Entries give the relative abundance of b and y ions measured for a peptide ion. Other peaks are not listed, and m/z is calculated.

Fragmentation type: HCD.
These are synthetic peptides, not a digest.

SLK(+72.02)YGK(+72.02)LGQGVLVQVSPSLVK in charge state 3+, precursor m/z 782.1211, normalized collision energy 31
147.113 20 y1
201.123 25 b2
246.181 6 y2
401.239 52 b3
429.258 15 y8++
446.297 10 y4
535.334 17 y10++
543.350 34 y5
560.306 7 b9++
588.817 20 b10++
621.324 36 b5
630.382 31 y6
729.451 67 y7
821.440 28 b6
857.509 100 y8
862.519 7 y16++
934.524 19 b7
950.033 17 b17++
956.578 50 y9
991.546 6 b8
1069.662 11 y10
1168.730 9 y11
1176.626 4 b10
1225.751 18 y12
1275.694 4 b11
1353.810 5 y13

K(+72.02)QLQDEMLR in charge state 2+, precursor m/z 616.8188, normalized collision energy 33
175.119 20 y1
288.203 6 y2
329.182 41 b2
396.189 1 y6++
419.243 8 y3
442.266 10 b3
452.731 1 y7++
548.286 19 y4
663.313 23 y5
791.372 30 y6
904.456 100 y7
1032.514 22 y8

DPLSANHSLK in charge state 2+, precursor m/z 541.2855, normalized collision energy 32
147.113 38 y1
213.087 53 b2
260.197 7 y2
326.171 21 b3
347.229 12 y3
378.704 4 y7++
411.691 5 b8++
413.203 13 b4
435.246 16 y8++
483.772 51 y9++
484.240 2 b5
598.331 17 y5
669.368 30 y6
735.342 2 b7
756.400 100 y7
822.374 10 b8
869.484 44 y8
966.537 1 y9

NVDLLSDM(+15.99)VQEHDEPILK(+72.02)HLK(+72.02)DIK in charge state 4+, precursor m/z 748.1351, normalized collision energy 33
147.113 39 y1
214.119 93 b2
230.146 2 y5+++
260.197 100 y2
329.146 76 b3
375.224 16 y3
413.245 9 y6++
442.230 20 b4
513.303 6 y7++
555.314 5 b5
569.845 10 y8++
575.340 34 y4
674.914 19 y10++
688.424 31 y5
745.056 4 y17+++
783.398 4 y18+++
796.948 7 y12++
812.409 15 y19+++
825.483 67 y6
850.104 13 y20+++
865.478 27 y13++
929.999 12 y14++
994.028 16 y15++
1025.599 39 y7
1043.563 18 y16++
1117.080 5 y17++
1138.683 33 y8
1174.594 12 y18++
1218.110 42 y19++
1251.767 4 y9
1274.652 11 y20++
1348.820 29 y10
1477.862 12 y11
1592.889 9 y12
1729.948 7 y13
1858.991 3 y14

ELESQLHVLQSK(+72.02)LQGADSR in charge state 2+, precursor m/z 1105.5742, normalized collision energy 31
175.119 12 y1
243.134 7 b2
262.151 100 y2
372.177 8 b3
377.178 12 y3
448.215 4 y4
459.209 3 b4
505.237 31 y5
581.297 1 y10++
587.267 15 b5
633.295 18 y6
700.351 23 b6
746.379 14 y7
755.902 16 y13++
789.430 1 b13++
812.444 7 y14++
837.410 35 b7
876.474 7 y15++
881.970 2 b15++
917.489 2 b16++
919.990 22 y16++
936.479 46 b8
946.495 12 y8
984.511 8 y17++
1018.518 2 b18++
1033.527 37 y9
1041.053 3 y18++
1049.563 24 b9
1161.586 30 y10
1177.621 8 b10
1264.653 2 b11
1274.670 80 y11
1373.738 40 y12
1464.769 4 b12
1510.797 38 y13
1577.853 7 b13
1623.881 9 y14
1705.912 8 b14
1751.940 2 y15
1833.970 1 b16
1948.997 13 b17

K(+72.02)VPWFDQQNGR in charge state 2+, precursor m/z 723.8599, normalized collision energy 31
175.119 16 y1
232.140 3 y2
300.192 25 b2
301.654 1 y5++
346.183 4 y3
397.245 1 b3
432.702 1 y7++
474.242 10 y4
525.741 4 y8++
574.268 54 y9++
583.324 1 b4
602.300 24 y5
623.802 5 y10++
717.327 21 y6
730.392 1 b5
845.419 1 b6
864.396 60 y7
1050.475 12 y8
1147.528 100 y9
1215.579 1 b9